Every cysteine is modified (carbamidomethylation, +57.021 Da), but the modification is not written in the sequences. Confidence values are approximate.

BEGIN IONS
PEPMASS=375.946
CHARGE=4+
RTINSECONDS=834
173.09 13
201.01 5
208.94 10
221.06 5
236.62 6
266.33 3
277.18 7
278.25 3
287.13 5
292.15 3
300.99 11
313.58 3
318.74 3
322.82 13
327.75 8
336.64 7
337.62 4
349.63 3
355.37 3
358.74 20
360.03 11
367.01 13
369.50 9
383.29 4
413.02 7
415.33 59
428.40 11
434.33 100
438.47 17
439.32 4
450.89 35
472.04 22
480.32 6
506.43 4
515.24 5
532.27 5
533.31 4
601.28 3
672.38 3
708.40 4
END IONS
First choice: SLRDEALEM(ox)HKR
Est. probability: 99%
Could also be: none in contention
Mods: oxidation on M9 | Calculated monoisotopic mass: 1499.7515 Da | Matched intensity: 62% | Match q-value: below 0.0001 | Source protein: NADP-dependent malic enzyme, malate dehydrogenase (maeB, A0A0H3K8Z1) | Residues: 2-13 | Species: Staphylococcus aureus | Measured neutral mass: 1499.755 Da
Marked peaks:
358.74,y_5^2
415.33,y_6^2 +L
450.89,y_7^2 +A
515.24,y_8^2 +E
434.33,y_10^3 +RD
201.01,b_2 +SL
601.28,b_5 +RDE
672.38,b_6 +A
336.64,b_6^2
173.09,a_2
300.99,y_7^3 or b_5^2
472.04,y_11^3 or b_4

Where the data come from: Origin (species): Staphylococcus aureus subsp. aureus str. Newman. Sample conditions: strain: Newman; material: cells; medium: chemically defined medium without methionine; treatment: methionine addition after methionine deprivation; dose: 10 mM methionine; time: 60 min after methionine addition; method: Orbitrap Elite, label-free. Digest: trypsin. The fragments were produced by CID. Fragments were measured at unit resolution, so match them within 0.5 m/z.